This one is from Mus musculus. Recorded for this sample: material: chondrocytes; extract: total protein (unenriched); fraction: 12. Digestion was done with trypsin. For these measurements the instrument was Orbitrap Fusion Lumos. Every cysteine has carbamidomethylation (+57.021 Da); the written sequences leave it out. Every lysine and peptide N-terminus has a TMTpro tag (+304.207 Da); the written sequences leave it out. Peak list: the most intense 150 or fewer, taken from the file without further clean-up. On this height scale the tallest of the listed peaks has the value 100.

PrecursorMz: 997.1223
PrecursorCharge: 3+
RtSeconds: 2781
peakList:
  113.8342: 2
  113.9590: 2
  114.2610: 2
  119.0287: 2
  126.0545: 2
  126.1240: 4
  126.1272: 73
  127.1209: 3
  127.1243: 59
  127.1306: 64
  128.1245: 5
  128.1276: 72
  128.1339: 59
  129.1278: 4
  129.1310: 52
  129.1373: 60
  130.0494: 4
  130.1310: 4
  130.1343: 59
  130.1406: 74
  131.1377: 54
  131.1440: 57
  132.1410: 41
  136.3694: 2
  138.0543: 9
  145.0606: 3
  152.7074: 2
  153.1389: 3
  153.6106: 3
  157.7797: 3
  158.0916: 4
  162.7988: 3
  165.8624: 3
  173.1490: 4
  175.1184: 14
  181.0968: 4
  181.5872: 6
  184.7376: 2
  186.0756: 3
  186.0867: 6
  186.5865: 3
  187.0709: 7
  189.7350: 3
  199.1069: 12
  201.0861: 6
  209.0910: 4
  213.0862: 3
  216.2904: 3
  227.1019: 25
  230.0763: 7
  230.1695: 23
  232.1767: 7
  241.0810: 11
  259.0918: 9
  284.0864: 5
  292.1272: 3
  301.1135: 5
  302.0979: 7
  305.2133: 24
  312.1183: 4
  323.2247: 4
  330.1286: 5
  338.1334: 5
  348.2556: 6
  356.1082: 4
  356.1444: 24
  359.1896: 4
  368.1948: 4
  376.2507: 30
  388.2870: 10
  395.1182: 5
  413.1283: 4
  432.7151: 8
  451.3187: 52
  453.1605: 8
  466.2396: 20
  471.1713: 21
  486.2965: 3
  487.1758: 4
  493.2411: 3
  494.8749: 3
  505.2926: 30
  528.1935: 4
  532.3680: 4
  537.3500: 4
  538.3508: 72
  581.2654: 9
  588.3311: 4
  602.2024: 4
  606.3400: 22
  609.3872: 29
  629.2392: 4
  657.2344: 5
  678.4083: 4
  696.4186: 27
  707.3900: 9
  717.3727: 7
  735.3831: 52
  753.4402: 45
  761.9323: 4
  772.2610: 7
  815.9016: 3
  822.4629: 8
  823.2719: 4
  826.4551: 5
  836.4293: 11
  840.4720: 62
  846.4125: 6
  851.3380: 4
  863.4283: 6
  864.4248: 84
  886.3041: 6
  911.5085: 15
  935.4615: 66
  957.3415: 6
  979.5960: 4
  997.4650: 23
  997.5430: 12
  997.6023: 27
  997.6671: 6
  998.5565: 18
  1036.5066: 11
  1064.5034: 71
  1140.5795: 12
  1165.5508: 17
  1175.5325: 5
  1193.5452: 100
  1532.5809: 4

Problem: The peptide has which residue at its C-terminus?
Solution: The residue is lysine (K).

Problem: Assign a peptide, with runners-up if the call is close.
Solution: AETEEAEEPEEDGEDNASGSASK, confident

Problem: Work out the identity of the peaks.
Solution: 451.3187 y1, 538.3508 y2, 609.3872 y3, 696.4186 y4, 753.4402 y5, 840.4720 y6, 911.5085 y7, 1140.5795 y9, 376.2507 b1, 505.2926 b2, 606.3400 b3, 735.3831 b4, 864.4248 b5, 935.4615 b6, 1064.5034 b7, 1193.5452 b8, 678.4083 y4-H2O, 822.4629 y6-H2O, 588.3311 b3-H2O, 717.3727 b4-H2O, 846.4125 b5-H2O, 1175.5325 b8-H2O, 348.2556 a1, 707.3900 a4, 836.4293 a5, 1036.5066 a7, 1165.5508 a8, 145.0606 SG internal, 158.0916 NA-CO internal, 186.0867 NA internal, 187.0709 GE internal, 199.1069 EP-CO internal, 201.0861 EA internal, 209.0910 EP-H2O internal, 227.1019 EP internal, 230.0763 DN internal, 241.0810 EE-H2O internal, 259.0918 EE internal, 284.0864 EDG-H2O internal, 301.1135 DNA internal, 302.0979 EDG internal, 312.1183 EEA-H2O internal, 330.1286 EEA internal, 338.1334 EEP-H2O internal, 356.1444 EEP internal, 471.1713 PEED internal, 528.1935 PEEDG internal, 657.2344 PEEDGE internal, 305.2133 whole tag, 126.1240 reporter, 126.1272 reporter, 127.1209 reporter, 127.1243 reporter, 127.1306 reporter, 128.1245 reporter, 128.1276 reporter, 128.1339 reporter, 129.1278 reporter, 129.1310 reporter, 129.1373 reporter, 130.1310 reporter, 130.1343 reporter, 130.1406 reporter, 131.1377 reporter, 131.1440 reporter, 132.1410 reporter

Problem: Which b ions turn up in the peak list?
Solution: b1, b2, b3, b4, b5, b6, b7 and b8.